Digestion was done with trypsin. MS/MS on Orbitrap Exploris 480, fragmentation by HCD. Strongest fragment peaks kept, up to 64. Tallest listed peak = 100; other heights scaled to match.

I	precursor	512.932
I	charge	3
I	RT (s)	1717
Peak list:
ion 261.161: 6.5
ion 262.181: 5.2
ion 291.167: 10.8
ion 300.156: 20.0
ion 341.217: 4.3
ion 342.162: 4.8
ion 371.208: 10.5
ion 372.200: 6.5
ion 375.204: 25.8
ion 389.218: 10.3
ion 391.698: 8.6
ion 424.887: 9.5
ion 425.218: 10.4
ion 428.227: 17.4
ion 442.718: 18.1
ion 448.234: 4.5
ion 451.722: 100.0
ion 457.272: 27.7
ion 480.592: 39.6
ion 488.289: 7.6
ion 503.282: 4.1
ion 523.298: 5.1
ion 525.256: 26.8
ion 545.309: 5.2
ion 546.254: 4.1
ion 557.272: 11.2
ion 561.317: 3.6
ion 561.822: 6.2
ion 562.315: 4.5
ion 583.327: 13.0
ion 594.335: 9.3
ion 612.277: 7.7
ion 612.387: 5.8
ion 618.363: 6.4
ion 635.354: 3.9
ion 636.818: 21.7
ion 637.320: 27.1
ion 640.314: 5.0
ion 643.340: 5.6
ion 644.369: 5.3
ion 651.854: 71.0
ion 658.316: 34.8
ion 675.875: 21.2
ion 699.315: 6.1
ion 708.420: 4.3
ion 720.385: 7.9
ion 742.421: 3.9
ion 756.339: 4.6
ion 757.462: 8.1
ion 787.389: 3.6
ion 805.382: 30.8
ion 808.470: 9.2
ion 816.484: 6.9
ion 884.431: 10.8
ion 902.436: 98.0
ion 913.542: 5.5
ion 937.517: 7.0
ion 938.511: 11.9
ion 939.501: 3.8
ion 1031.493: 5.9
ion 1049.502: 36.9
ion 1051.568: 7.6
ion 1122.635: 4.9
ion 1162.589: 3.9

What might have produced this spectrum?
FVQIFPFTEHSGK 0.99

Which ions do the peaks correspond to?
451.722 → y8++
902.436 → y8+
1049.502 → y9+
658.316 → y6+
805.382 → y7+
637.320 → y11-NH3++
525.256 → y9++
375.204 → b3+
636.818 → y11-H2O++
442.718 → y8-H2O++
428.227 → y4+
557.272 → y5+
291.167 → y3+
884.431 → y8-H2O+
389.218 → QIF internal
612.277 → PFTEH internal
488.289 → b4+
261.161 → IF internal
1031.493 → y9-H2O+
341.217 → VQI internal
635.354 → b5+
1162.589 → y10+
Apparently also in the isolation window: AIDLALETLAGYRK, charge 3, m/z 511.96; its peaks: b3+ 300.156, y4+ 523.298, y5+ 594.335, y7+ 808.470